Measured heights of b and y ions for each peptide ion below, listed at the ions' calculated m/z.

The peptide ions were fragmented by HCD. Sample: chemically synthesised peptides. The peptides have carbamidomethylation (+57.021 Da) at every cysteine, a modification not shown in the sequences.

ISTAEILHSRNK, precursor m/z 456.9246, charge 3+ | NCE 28
	mass=147.113, height=1 "y1"
	mass=201.123, height=10 "b2"
	mass=261.156, height=1 "y2"
	mass=302.171, height=1 "b3"
	mass=321.178, height=1 "y5^2"
	mass=373.208, height=1 "b4"
	mass=377.720, height=2 "y6^2"
	mass=417.257, height=1 "y3"
	mass=433.243, height=1 "b8^2"
	mass=434.262, height=4 "y7^2"
	mass=476.759, height=1 "b9^2"
	mass=498.783, height=8 "y8^2"
	mass=502.251, height=2 "b5"
	mass=504.289, height=6 "y4"
	mass=534.301, height=15 "y9^2"
	mass=584.825, height=57 "y10^2"
	mass=611.831, height=1 "b11^2"
	mass=615.335, height=1 "b6"
	mass=628.341, height=100 "y11^2"
	mass=641.348, height=10 "y5"
	mass=754.432, height=7 "y6"
	mass=867.516, height=2 "y7"
	mass=996.559, height=1 "y8"
	mass=1067.596, height=1 "y9"

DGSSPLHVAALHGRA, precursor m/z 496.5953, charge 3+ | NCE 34
	mass=173.056, height=56 "b2"
	mass=220.622, height=37 "y4^2"
	mass=246.156, height=3 "y2"
	mass=260.088, height=17 "b3"
	mass=277.164, height=11 "y5^2"
	mass=303.178, height=37 "y3"
	mass=312.682, height=7 "y6^2"
	mass=347.120, height=4 "b4"
	mass=347.661, height=6 "b7^2"
	mass=348.201, height=28 "y7^2"
	mass=397.735, height=11 "y8^2"
	mass=440.236, height=61 "y4"
	mass=466.265, height=100 "y9^2"
	mass=522.807, height=23 "y10^2"
	mass=553.320, height=24 "y5"
	mass=571.333, height=86 "y11^2"
	mass=614.849, height=38 "y12^2"
	mass=624.358, height=36 "y6"
	mass=658.365, height=30 "y13^2"
	mass=686.876, height=22 "y14^2"
	mass=694.315, height=5 "b7"
	mass=695.395, height=79 "y7"
	mass=793.384, height=2 "b8"
	mass=794.463, height=46 "y8"
	mass=864.421, height=5 "b9"
	mass=931.522, height=15 "y9"
	mass=935.458, height=4 "b10"
	mass=1044.606, height=4 "y10"

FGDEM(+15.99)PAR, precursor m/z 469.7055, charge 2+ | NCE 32
	mass=175.119, height=22 "y1"
	mass=205.097, height=40 "b2"
	mass=245.626, height=3 "y4^2"
	mass=246.156, height=4 "y2"
	mass=310.147, height=2 "y5^2"
	mass=320.124, height=28 "b3"
	mass=343.209, height=100 "y3"
	mass=367.661, height=1 "y6^2"
	mass=396.171, height=1 "y7^2"
	mass=449.167, height=4 "b4"
	mass=490.244, height=36 "y4"
	mass=596.202, height=2 "b5"
	mass=619.287, height=36 "y5"
	mass=734.314, height=42 "y6"
	mass=791.335, height=98 "y7"

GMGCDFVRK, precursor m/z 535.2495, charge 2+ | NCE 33
	mass=147.113, height=7 "y1"
	mass=189.069, height=27 "b2"
	mass=246.091, height=8 "b3"
	mass=275.179, height=1 "y4^2"
	mass=303.214, height=16 "y2"
	mass=332.692, height=1 "y5^2"
	mass=402.282, height=11 "y3"
	mass=406.121, height=1 "b4"
	mass=412.708, height=20 "y6^2"
	mass=441.219, height=66 "y7^2"
	mass=506.739, height=22 "y8^2"
	mass=521.148, height=2 "b5"
	mass=549.351, height=33 "y4"
	mass=664.378, height=42 "y5"
	mass=668.217, height=1 "b6"
	mass=767.285, height=1 "b7"
	mass=824.408, height=19 "y6"
	mass=881.430, height=100 "y7"
	mass=923.386, height=3 "b8"

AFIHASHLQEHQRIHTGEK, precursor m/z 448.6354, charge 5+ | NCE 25
	mass=147.113, height=23 "y1"
	mass=217.616, height=5 "y4^2"
	mass=219.113, height=54 "b2"
	mass=333.177, height=9 "y3"
	mass=369.200, height=14 "y9^3"
	mass=382.696, height=5 "b7^2"
	mass=424.548, height=3 "b11^3"
	mass=434.225, height=14 "y4"
	mass=454.901, height=5 "y11^3"
	mass=469.256, height=4 "b4"
	mass=484.767, height=17 "y8^2"
	mass=492.595, height=39 "y12^3"
	mass=519.267, height=4 "b13^3"
	mass=538.282, height=51 "y13^3"
	mass=553.297, height=11 "y9^2"
	mass=567.292, height=21 "y14^3"
	mass=590.971, height=100 "y15^3"
	mass=617.818, height=18 "y10^2"
	mass=636.658, height=87 "y16^3"
	mass=674.352, height=4 "y17^3"
	mass=681.847, height=23 "y11^2"
	mass=738.389, height=16 "y12^2"
	mass=885.953, height=4 "y15^2"

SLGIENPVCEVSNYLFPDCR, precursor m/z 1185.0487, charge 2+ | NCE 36
	mass=175.119, height=7 "y1"
	mass=201.123, height=12 "b2"
	mass=258.145, height=25 "b3"
	mass=335.150, height=100 "y2"
	mass=371.229, height=3 "b4"
	mass=450.177, height=3 "y3"
	mass=500.271, height=2 "b5"
	mass=547.229, height=51 "y4"
	mass=614.314, height=1 "b6"
	mass=694.298, height=22 "y5"
	mass=807.382, height=12 "y6"
	mass=810.436, height=1 "b8"
	mass=970.445, height=8 "y7"
	mass=1084.488, height=4 "y8"
	mass=1171.520, height=16 "y9"
	mass=1270.589, height=7 "y10"
	mass=1399.631, height=5 "y11"
	mass=1399.652, height=5 "b13"
	mass=1559.662, height=10 "y12"
	mass=1755.783, height=11 "y14"
	mass=1869.826, height=2 "y15"
	mass=1998.868, height=1 "y16"

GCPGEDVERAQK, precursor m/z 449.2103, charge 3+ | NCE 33
	mass=147.113, height=6 "y1"
	mass=218.059, height=26 "b2"
	mass=251.658, height=1 "y4^2"
	mass=275.171, height=1 "y2"
	mass=315.112, height=1 "b3"
	mass=346.208, height=2 "y3"
	mass=365.714, height=3 "y6^2"
	mass=423.227, height=3 "y7^2"
	mass=487.749, height=5 "y8^2"
	mass=502.310, height=7 "y4"
	mass=516.259, height=21 "y9^2"
	mass=564.786, height=100 "y10^2"
	mass=631.352, height=12 "y5"
	mass=730.421, height=14 "y6"
	mass=845.448, height=15 "y7"
	mass=974.490, height=9 "y8"
	mass=1031.512, height=29 "y9"

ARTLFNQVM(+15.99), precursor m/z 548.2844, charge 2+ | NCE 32
	mass=166.053, height=100 "y1"
	mass=228.146, height=2 "b2"
	mass=265.122, height=22 "y2"
	mass=329.193, height=2 "b3"
	mass=352.198, height=7 "b6^2"
	mass=416.227, height=7 "b7^2"
	mass=442.277, height=14 "b4"
	mass=589.346, height=23 "b5"
	mass=703.389, height=21 "b6"
	mass=831.447, height=54 "b7"
	mass=930.516, height=20 "b8"

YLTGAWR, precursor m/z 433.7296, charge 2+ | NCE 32
	mass=175.119, height=11 "y1"
	mass=277.155, height=9 "b2"
	mass=295.656, height=1 "y5^2"
	mass=352.198, height=1 "y6^2"
	mass=361.198, height=4 "y2"
	mass=378.202, height=1 "b3"
	mass=432.235, height=4 "y3"
	mass=435.224, height=1 "b4"
	mass=489.257, height=22 "y4"
	mass=590.305, height=100 "y5"
	mass=703.389, height=16 "y6"

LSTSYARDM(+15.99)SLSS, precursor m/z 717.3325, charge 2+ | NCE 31
	mass=106.050, height=13 "y1"
	mass=193.082, height=100 "y2"
	mass=201.123, height=87 "b2"
	mass=302.171, height=9 "b3"
	mass=306.166, height=8 "y3"
	mass=389.203, height=6 "b4"
	mass=521.237, height=5 "b9^2"
	mass=564.753, height=28 "b10^2"
	mass=664.811, height=8 "b12^2"
	mass=779.405, height=16 "b7"
	mass=811.361, height=21 "y7"
	mass=882.399, height=51 "y8"
	mass=894.432, height=12 "b8"
	mass=1041.467, height=35 "b9"
	mass=1045.462, height=51 "y9"
	mass=1128.499, height=70 "b10"
	mass=1132.494, height=56 "y10"
	mass=1233.542, height=44 "y11"
	mass=1241.583, height=38 "b11"
	mass=1320.574, height=27 "y12"